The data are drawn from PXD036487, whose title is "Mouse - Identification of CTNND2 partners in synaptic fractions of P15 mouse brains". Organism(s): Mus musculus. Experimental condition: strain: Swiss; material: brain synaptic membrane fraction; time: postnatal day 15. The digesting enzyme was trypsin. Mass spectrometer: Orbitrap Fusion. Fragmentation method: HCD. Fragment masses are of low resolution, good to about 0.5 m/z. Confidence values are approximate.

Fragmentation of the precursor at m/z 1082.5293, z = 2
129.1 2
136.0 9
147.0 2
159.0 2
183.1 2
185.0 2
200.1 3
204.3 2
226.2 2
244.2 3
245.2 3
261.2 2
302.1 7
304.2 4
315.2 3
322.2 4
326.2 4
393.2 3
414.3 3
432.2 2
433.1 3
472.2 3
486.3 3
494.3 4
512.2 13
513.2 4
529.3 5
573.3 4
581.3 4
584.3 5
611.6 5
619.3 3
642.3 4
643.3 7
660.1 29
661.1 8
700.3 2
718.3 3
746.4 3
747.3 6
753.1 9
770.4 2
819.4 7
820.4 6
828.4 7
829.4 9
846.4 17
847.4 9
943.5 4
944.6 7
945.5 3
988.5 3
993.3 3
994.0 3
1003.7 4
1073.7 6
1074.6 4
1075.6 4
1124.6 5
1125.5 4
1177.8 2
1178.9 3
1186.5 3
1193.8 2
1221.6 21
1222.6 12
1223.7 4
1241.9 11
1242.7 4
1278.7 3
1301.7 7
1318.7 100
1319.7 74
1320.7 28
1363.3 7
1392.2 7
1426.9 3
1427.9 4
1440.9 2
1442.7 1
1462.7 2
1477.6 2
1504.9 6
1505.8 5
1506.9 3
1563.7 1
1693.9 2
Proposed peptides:
1) QVDEGMWPPPNNLLNQSPK	high
Molecular formula: C95H146N26O30S; Monoisotopic mass: 2163.0419 Da; Mass error: +1.0 ppm; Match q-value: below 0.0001; Protein's organism: Mus musculus; Measured neutral mass: 2163.044 Da; Stretches of unproven order: Q1-E4, P10-L14, N15-S17
Annotated peaks:
m/z 129.1: y1-H2O
m/z 147.0: y1
m/z 159.0: immonium W
m/z 200.1: a2
m/z 226.2: y2-H2O
m/z 244.2: y2
m/z 315.2: a3
m/z 326.2: b3-NH3
m/z 472.2: b4
m/z 512.2: b5-NH3
m/z 513.2: b5-NH3 isotope
m/z 529.3: b5
m/z 573.3: y5
m/z 642.3: b6-H2O
m/z 643.3: b6-NH3
m/z 660.1: b6 or y12++
m/z 753.1: y13++
m/z 828.4: b7-H2O
m/z 829.4: b7-NH3
m/z 846.4: b7
m/z 847.4: b7 isotope
m/z 943.5: b8
m/z 1124.6: y10
m/z 1125.5: y10 isotope
m/z 1221.6: y11
m/z 1222.6: y11 isotope
m/z 1301.7: y12-NH3
m/z 1318.7: y12
m/z 1319.7: y12 isotope
m/z 1504.9: y13
m/z 1505.8: y13 isotope